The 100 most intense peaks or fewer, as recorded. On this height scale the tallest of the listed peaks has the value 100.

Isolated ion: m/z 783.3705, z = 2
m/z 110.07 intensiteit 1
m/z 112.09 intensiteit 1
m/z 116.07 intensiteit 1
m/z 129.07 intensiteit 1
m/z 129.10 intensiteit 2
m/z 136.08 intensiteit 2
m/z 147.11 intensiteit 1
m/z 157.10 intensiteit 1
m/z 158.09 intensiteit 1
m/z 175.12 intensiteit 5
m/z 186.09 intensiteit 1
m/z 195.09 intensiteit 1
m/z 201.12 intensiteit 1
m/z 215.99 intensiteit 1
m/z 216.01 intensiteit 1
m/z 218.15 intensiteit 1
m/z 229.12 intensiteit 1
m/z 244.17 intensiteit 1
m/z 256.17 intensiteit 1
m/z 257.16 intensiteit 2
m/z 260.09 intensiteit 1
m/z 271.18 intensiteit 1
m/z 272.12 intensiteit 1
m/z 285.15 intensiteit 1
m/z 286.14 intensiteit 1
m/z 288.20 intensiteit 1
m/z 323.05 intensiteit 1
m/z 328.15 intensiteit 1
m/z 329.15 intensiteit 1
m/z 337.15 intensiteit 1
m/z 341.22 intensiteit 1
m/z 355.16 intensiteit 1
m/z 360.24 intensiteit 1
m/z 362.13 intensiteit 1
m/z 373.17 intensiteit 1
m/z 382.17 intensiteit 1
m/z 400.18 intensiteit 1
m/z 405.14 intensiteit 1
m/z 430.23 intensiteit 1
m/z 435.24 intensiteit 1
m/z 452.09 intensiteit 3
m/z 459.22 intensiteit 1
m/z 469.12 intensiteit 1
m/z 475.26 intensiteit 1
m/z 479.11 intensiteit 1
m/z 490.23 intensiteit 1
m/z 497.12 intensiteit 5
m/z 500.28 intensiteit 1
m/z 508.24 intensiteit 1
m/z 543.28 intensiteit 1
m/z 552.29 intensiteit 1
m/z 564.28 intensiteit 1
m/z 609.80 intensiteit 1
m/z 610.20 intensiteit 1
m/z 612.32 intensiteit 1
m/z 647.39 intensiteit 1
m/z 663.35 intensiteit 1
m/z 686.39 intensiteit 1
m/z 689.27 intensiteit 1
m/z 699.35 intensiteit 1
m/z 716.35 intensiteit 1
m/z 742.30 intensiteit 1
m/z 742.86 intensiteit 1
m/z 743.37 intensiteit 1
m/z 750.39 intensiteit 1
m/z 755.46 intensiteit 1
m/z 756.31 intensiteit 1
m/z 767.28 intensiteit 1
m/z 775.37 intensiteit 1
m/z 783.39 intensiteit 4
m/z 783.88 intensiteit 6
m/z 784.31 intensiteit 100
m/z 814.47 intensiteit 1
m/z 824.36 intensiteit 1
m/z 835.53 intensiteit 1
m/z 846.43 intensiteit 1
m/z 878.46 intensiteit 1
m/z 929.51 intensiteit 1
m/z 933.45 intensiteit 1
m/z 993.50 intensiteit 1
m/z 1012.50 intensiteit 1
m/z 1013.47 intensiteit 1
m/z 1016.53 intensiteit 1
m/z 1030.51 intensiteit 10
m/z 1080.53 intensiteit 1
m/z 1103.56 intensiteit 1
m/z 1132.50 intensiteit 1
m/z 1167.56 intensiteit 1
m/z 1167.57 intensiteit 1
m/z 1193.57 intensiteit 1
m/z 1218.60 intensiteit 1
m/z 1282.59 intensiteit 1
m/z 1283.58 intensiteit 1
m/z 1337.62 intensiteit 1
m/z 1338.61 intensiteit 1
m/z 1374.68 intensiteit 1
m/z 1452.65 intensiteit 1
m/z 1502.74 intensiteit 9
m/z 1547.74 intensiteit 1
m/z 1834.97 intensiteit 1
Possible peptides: {"IDGSYPSFSHDGKR": 0.99}
Mods: none | Share of listed intensity explained: 15% | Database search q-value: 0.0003 | From protein: Dipeptidylpeptidase IV N-terminal domain-containing protein (BRADI_1g02270v3, A0A0Q3GP71) | Residues: 440-453 | Species: Brachypodium distachyon
Peak assignments: imm. H 110.07; imm. R-NH3 112.09; imm. Y 136.08; y1-NH3 158.09; y1 175.12; a2 201.12; b2 229.12; int. DGS 260.09; b3 286.14; b4-H2O 355.16; y3 360.24; b4 373.17; y4 475.26; y5 612.32; y6 699.35; y7 846.43; y8 933.45; y9-H2O 1012.50; y9-NH3 1013.47; y9 1030.51; y10 1193.57; y12 1337.62; y12 13C 1338.61; y13 1452.65

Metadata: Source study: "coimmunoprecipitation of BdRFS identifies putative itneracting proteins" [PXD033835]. Biological source: Brachypodium distachyon. Recorded for this sample: material: leaf; health: healthy; extract: co-immunoprecipitation eluate, in-gel trypsin digest. Digestion enzyme: trypsin. Note that the instrument was Q Exactive HF. Where isotope peaks gave a fragment's charge, it was converted to its singly charged m/z.